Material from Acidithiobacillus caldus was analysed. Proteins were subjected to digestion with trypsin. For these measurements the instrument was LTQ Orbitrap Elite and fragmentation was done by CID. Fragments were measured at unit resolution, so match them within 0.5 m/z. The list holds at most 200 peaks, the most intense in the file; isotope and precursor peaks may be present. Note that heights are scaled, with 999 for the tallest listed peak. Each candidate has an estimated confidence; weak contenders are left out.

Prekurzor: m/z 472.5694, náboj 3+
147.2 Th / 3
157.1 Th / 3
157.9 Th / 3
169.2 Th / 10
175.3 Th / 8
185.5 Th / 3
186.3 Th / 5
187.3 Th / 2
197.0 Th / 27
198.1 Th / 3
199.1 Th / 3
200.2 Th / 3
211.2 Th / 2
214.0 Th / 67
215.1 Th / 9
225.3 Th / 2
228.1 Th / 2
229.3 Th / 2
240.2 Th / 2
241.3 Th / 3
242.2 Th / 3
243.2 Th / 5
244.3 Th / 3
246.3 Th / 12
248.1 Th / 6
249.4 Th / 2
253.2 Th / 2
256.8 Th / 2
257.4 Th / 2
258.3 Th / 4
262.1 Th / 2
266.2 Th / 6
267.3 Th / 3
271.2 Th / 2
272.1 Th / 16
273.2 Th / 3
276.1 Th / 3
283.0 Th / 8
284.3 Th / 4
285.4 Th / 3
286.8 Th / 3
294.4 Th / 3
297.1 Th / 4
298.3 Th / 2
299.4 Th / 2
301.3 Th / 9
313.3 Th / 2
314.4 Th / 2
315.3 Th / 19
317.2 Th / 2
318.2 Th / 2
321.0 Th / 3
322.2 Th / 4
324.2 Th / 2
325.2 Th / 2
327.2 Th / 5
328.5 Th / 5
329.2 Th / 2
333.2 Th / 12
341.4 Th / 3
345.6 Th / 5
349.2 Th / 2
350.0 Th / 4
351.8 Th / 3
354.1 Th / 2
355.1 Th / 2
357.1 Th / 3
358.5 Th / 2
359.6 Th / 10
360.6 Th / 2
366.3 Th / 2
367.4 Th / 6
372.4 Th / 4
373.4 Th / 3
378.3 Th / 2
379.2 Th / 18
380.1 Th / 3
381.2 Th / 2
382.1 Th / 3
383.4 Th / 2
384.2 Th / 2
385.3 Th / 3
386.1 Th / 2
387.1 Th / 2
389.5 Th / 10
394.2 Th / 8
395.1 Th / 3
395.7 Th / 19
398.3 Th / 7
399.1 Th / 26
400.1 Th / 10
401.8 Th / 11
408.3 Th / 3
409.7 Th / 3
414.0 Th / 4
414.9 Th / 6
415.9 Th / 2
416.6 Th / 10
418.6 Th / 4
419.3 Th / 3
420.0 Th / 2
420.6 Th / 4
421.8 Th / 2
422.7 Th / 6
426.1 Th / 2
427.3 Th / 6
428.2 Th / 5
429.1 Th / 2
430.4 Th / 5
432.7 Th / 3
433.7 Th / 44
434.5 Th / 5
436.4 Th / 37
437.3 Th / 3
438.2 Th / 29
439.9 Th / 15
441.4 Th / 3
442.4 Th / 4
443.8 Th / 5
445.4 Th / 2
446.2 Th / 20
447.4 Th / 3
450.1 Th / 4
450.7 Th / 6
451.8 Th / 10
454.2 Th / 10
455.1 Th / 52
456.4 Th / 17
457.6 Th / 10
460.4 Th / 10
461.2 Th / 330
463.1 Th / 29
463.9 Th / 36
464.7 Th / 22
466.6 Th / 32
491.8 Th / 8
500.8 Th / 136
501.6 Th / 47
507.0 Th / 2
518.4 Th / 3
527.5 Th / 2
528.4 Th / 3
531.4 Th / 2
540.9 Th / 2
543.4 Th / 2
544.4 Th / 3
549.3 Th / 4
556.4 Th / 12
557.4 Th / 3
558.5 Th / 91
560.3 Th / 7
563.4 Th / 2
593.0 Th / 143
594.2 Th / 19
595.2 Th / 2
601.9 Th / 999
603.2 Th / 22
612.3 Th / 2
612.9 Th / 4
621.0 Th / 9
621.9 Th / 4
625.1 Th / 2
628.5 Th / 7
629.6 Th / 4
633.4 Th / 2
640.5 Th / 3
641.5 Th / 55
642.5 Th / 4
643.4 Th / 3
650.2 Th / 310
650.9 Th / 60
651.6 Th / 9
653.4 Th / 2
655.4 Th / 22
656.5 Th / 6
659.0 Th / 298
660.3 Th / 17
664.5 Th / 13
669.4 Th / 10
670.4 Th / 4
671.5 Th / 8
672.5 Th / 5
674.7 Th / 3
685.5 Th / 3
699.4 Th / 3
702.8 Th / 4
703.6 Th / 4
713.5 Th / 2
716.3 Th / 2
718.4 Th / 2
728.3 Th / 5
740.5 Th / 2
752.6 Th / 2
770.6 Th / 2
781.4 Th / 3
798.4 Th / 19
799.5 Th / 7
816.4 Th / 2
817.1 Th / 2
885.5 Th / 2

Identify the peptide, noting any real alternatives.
{"VNSDENPELSRR": 0.99}

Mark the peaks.
436.4: y7^2+ | 500.8: y8^2+ +E | 558.5: y9^2+ +D | 601.9: y10^2+ +S | 659.0: y11^2+ +N | 214.0: b2 +VN | 593.0: y10-H2O^2+ | 197.0: b2-NH3 | 399.1: b4-NH3 | 650.2: y11-H2O^2+ or y11-NH3^2+ | 466.6: p-H2O^3+ | 400.1: b4-NH3 isotope